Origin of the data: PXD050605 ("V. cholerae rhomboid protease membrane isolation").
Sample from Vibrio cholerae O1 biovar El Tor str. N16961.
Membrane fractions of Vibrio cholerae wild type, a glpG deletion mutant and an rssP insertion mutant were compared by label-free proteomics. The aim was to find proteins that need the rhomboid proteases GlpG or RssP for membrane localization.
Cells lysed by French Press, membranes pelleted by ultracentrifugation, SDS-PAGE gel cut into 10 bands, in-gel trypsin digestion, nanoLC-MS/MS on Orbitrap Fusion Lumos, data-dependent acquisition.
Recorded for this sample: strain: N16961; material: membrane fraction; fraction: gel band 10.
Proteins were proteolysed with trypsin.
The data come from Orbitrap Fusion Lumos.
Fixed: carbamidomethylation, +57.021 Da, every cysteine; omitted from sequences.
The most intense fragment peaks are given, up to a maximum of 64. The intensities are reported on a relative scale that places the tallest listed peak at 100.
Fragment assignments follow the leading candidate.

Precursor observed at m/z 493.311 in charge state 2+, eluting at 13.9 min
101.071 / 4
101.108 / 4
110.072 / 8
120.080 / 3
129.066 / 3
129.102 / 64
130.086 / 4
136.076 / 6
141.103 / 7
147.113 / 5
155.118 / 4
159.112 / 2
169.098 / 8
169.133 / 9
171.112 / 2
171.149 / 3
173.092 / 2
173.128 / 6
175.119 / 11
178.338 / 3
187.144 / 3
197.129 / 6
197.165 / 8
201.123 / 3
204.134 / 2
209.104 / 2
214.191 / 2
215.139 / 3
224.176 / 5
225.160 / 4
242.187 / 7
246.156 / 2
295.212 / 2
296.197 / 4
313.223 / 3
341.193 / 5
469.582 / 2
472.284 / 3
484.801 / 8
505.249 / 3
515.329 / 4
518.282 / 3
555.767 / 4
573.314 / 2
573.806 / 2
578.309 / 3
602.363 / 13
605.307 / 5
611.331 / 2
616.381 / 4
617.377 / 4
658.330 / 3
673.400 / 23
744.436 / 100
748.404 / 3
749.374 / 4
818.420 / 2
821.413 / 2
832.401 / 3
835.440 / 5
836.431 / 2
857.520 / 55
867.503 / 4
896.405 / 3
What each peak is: 175.119: y1 +R; 515.329: y4 +QIV; 602.363: y5 +S; 673.400: y6 +A; 744.436: y7 +A; 857.520: y8 +L; 242.187: b2 +KL; 313.223: b3 +A; 224.176: b2-H2O; 225.160: b2-NH3; 295.212: b3-H2O; 296.197: b3-NH3; 101.108: a1; 214.191: a2; 484.801: precursor-NH3(2+); 101.071: imm. Q
Candidate sequences: {"KLAASQIVR": "99%"}
PTMs: none | Molecular formula: C43H80N14O12 | Calculated mass: 984.6080 Da | Intensity explained: 51% | Cleavages seen: 6 of 8 | Protein: LPS-assembly lipoprotein LptE (lptE, Q9KTE8) | Residues: 160-168 | Protein's organism: Vibrio cholerae | Precursor neutral mass: 984.607 Da